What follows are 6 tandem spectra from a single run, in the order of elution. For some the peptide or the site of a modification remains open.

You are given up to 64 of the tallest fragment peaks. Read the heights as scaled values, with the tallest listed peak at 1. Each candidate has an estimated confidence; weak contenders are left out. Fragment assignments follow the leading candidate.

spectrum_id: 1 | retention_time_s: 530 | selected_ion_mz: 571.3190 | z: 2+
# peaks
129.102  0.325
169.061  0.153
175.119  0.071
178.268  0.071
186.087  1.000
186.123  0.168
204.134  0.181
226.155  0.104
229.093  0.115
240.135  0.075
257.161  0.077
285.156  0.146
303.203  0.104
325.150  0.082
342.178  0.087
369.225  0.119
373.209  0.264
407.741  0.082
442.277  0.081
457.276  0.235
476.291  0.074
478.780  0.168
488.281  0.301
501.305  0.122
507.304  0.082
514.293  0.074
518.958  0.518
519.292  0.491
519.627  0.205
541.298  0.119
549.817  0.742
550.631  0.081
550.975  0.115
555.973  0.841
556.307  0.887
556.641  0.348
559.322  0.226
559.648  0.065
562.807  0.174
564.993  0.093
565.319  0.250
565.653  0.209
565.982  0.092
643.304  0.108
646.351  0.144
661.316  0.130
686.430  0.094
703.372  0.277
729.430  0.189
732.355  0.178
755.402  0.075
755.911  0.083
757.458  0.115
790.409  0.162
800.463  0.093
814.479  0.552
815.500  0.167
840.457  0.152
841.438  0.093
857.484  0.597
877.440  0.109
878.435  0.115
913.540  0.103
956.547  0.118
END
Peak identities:
373.209 → y3
501.305 → y4
729.430 → y6
800.463 → y7
857.484 → y8
956.547 → y9
478.780 → y9²⁺
186.087 → b2
285.156 → b3
342.178 → b4
840.457 → y8-NH3
169.061 → b2-NH3
325.150 → b4-NH3
257.161 → a3
562.807 → prec-NH3²⁺
Putative IDs:
1. ANVGAGK[Carbamyl]KPKE, highly likely
Backbone bonds with an ion: 6 of 10
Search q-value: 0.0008

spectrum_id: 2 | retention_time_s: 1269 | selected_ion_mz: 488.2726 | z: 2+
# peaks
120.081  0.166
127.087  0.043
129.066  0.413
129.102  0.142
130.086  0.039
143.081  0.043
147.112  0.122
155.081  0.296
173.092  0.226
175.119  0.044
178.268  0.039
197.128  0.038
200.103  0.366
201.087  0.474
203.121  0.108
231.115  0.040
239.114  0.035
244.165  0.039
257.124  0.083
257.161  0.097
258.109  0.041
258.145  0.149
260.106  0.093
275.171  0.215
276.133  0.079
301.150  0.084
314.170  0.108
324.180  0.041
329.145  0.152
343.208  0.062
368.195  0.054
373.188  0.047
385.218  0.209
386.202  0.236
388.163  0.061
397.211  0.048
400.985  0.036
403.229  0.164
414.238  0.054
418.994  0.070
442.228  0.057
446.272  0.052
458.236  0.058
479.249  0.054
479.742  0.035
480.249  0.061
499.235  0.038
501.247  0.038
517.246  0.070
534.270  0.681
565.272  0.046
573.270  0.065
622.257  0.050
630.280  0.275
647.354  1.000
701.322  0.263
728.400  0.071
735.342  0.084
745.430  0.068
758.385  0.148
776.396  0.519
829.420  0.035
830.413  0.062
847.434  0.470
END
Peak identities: -
Putative IDs: unassigned

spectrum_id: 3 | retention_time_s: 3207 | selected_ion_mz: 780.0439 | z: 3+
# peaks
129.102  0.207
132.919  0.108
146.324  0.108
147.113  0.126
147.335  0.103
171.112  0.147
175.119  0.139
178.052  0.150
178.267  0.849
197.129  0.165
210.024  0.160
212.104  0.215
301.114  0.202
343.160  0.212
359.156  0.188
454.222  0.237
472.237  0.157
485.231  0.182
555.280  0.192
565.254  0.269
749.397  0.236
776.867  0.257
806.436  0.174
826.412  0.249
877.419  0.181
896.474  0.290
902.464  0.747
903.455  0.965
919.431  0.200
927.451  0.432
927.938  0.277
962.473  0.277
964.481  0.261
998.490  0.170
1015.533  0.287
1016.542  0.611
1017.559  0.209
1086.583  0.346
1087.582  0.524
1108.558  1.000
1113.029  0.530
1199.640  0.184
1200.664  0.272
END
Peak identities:
175.119 → y1
749.397 → y7
896.474 → y8
1108.558 → y10
776.867 → y14²⁺
927.451 → y17²⁺
998.490 → y19²⁺
1113.029 → y22²⁺
171.112 → b2
343.160 → b4
485.231 → b6
301.114 → int GGDA
359.156 → int DAAT
Putative IDs:
1. IGGDAATTVNN[Deamidated]NTPDFGFGGQKR, less likely
2. IGGDAATTVN[Deamidated]NNTPDFGFGGQKR, less likely
3. IGGDAATTVNNN[Deamidated]TPDFGFGGQKR, less likely
4. IGGDAATTVNNNTPDFGFGGQKR isolated at M+1, less likely

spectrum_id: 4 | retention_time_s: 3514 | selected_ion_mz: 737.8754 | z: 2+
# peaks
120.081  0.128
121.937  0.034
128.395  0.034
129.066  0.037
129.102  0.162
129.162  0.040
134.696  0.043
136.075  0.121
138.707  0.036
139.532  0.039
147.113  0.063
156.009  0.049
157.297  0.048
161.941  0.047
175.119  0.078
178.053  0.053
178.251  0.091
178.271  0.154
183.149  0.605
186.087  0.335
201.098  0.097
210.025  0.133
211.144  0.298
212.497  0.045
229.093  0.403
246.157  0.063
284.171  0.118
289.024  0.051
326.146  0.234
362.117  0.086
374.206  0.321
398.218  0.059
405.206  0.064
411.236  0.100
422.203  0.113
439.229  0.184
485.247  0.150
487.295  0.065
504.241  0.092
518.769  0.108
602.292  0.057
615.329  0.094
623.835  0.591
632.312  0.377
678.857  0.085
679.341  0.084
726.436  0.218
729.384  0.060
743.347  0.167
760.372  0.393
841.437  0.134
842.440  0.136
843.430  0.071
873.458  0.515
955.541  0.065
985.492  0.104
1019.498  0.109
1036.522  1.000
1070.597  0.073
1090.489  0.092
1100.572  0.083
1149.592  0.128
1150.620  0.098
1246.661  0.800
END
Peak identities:
147.113 → y1
284.171 → y2
398.218 → y3
485.247 → y4
632.312 → y5
760.372 → y6
873.458 → y7
1036.522 → y8
518.769 → y8²⁺
1149.592 → y9
1246.661 → y10
623.835 → y10²⁺
229.093 → b2
326.146 → b3
439.229 → b4
602.292 → b5
843.430 → b7
129.102 → y1-H2O
743.347 → y6-NH3
1019.498 → y8-NH3
615.329 → y10-NH3²⁺
678.857 → y11-H2O²⁺
679.341 → y11-NH3²⁺
422.203 → b4-NH3
201.098 → a2
411.236 → a4
183.149 → int PI-CO
211.144 → int PI
374.206 → int PIY
487.295 → int PIYI
120.081 → imm. F
136.075 → imm. Y
Putative IDs:
1. [Carbamyl]-GQPIYIQFSNHK, more likely than not

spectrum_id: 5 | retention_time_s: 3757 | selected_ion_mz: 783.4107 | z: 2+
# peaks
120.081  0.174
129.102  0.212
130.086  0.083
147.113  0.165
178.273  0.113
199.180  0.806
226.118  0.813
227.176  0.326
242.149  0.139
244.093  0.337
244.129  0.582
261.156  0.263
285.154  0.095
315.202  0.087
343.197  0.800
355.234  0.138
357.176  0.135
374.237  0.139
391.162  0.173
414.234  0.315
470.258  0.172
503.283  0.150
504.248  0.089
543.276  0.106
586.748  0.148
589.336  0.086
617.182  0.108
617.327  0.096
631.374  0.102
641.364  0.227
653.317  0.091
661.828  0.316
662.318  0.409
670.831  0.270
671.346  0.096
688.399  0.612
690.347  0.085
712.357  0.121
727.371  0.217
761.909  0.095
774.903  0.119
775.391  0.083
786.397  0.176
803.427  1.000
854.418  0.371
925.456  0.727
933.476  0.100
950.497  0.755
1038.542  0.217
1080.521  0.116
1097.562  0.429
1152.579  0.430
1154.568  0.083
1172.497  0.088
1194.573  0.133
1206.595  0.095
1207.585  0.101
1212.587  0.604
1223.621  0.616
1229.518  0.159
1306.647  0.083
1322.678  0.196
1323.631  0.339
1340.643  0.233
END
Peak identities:
147.113 → y1
854.418 → y7
925.456 → y8
1038.542 → y9
1152.579 → y10
1223.621 → y11
1322.678 → y12
244.129 → b2
343.197 → b3
414.234 → b4
641.364 → b6
129.102 → y1-H2O
130.086 → y1-NH3
1206.595 → y11-NH3
226.118 → b2-H2O
950.497 → b10-H2O
315.202 → a3
774.903 → prec-NH3²⁺
285.154 → int VAN
Putative IDs:
1. [Carbamyl]-SLVANLAAANC[Carbamidomethyl]YKK, highly likely
Backbone bonds with an ion: 7 of 13
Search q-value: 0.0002

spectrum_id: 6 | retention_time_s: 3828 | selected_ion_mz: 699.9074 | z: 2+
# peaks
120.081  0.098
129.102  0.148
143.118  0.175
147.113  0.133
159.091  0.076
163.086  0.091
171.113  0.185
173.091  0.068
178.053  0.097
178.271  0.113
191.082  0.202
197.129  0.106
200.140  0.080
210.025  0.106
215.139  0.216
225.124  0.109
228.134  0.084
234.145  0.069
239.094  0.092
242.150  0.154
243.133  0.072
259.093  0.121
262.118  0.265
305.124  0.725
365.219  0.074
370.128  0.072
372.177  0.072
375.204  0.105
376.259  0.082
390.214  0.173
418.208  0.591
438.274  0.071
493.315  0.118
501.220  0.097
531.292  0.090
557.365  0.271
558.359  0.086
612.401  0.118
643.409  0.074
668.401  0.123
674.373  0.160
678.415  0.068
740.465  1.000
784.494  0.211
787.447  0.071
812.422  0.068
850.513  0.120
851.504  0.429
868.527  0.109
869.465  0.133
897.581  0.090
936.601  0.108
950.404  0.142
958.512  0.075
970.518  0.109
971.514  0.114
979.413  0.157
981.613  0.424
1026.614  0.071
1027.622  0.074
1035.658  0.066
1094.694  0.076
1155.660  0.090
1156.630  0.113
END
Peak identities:
147.113 → y1
376.259 → y3
643.409 → y6
740.465 → y7
868.527 → y8
981.613 → y9
1094.694 → y10
191.082 → b1
305.124 → b2
418.208 → b3
531.292 → b4
129.102 → y1-H2O
850.513 → y8-H2O
851.504 → y8-NH3
163.086 → a1
390.214 → a3
200.140 → int NI-CO
228.134 → int NI
242.150 → int IQ
365.219 → int PGPI
493.315 → int PGPIK
120.081 → imm. F
Putative IDs:
1. [Carbamyl]-FNIIQPGPIKTK, highly likely
Backbone bonds with an ion: 8 of 11
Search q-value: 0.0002

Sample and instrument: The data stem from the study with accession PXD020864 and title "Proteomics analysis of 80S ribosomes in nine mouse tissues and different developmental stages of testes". The analysed material came from Mus musculus. The digestion used trypsin. Setup: Orbitrap Fusion Lumos, HCD.